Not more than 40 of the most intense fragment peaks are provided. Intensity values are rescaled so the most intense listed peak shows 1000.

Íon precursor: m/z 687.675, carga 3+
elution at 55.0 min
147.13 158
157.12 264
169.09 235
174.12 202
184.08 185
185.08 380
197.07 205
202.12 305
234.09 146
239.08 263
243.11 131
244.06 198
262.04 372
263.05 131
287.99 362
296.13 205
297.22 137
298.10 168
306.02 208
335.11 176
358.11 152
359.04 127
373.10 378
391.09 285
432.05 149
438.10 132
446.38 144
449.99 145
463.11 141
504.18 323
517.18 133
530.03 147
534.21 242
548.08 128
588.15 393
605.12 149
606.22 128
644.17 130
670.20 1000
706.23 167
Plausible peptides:
1) NSGM[Oxidation]TYKPVVFDTAAQTSK [firm, 99%]
Mods: oxidation on M4
Backbone bonds with an ion: 8 of 18
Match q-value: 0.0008
Protein: Amino acid ABC transporter, periplasmic amino acid-binding protein (VC_1362, Q9KS97)
Protein positions: 169-187
Peak assignments:
y1	147.13
b2-H2O	184.08
b2-NH3	185.08
b2	202.12
y2	234.09
y3	335.11
y4	463.11
y5-NH3	517.18
y5 or y10++	534.21
y6	605.12
b6	670.20
y7	706.23

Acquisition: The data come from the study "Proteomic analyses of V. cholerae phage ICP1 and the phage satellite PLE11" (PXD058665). Species in the dataset: Vibrio cholerae O1 biovar El Tor str. N16961 and Vibrio phage ICP1_2006_E. Sample conditions: strain: ICP1_2006_Dha_E deltaCRISPR deltacas2-3; material: purified ICP1 virions; genotype: PLE-negative host; treatment: infection with ICP1_2006_Dha_E deltaCRISPR deltacas2-3 at MOI 2.5. Enzyme: trypsin. Setup: Orbitrap Fusion Lumos, HCD. Fragments were measured at unit resolution, so match them within 0.5 m/z.